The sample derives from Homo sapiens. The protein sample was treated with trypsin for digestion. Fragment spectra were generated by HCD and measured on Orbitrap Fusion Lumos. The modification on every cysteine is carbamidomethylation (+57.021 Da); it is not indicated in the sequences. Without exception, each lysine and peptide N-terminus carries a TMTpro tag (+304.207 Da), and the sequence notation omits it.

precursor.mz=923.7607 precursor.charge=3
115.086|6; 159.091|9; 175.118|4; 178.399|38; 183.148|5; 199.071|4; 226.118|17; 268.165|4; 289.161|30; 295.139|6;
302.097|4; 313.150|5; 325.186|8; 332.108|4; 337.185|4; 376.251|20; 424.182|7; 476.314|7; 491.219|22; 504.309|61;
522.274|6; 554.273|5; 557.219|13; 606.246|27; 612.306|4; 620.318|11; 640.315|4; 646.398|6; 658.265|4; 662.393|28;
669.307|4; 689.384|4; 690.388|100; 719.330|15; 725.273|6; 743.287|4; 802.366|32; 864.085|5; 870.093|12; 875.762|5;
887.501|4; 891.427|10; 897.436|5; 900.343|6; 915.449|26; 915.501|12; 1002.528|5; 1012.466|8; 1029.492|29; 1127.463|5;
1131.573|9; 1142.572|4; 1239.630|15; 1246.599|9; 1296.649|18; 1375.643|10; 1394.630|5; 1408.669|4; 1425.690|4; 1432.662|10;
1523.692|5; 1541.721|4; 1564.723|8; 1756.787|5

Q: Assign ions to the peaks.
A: 175.118: y1 +R | 289.161: y3 +GG | 491.219: y5 +SD | 606.246: y6 +D | 719.330: y7 +L | 900.343: y8 +T[+79.9663] | 1127.463: y10 +NL | 669.307: y12++ +PL | 1394.630: y13 +G | 376.251: b1 +A | 504.309: b2 +Q | 690.388: b3 +W | 915.501: b5 +PQ | 1002.528: b6 +S | 1131.573: b7 +E | 1246.599: b8 +D | 1375.643: b9 +E | 1432.662: b10 +G | 802.366: y8-H3PO4 | 915.449: y9-H3PO4 | 1029.492: y10-H3PO4 | 1142.572: y11-H3PO4 | 1239.630: y12-H3PO4 | 620.318: y12-H3PO4++ | 1296.649: y13-H3PO4 | 1425.690: y14-H3PO4 | 1756.787: y17-H3PO4 | 476.314: a2 | 662.393: a3 | 887.501: a5 | 226.118: internal PQ | 268.165: internal GPL | 295.139: internal PQS-H2O | 302.097: internal DEG | 313.150: internal PQS | 325.186: internal PLN | 332.108: internal SED | 557.219: internal PQSED | 159.091: immonium W

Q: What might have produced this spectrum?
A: AQWPQSEDEGPLNLT[+79.9663]LDSDGGR - 99%

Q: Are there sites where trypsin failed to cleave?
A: No.

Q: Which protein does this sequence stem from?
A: Isoform 3 of Protein Wiz (WIZ, O95785-3), residues 201 to 222.

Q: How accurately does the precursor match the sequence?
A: Expected m/z 923.7611; deviation -0.5 ppm.

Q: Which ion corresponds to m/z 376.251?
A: That's b1 at m/z 376.251, in other words the first residue (A), charge 1+.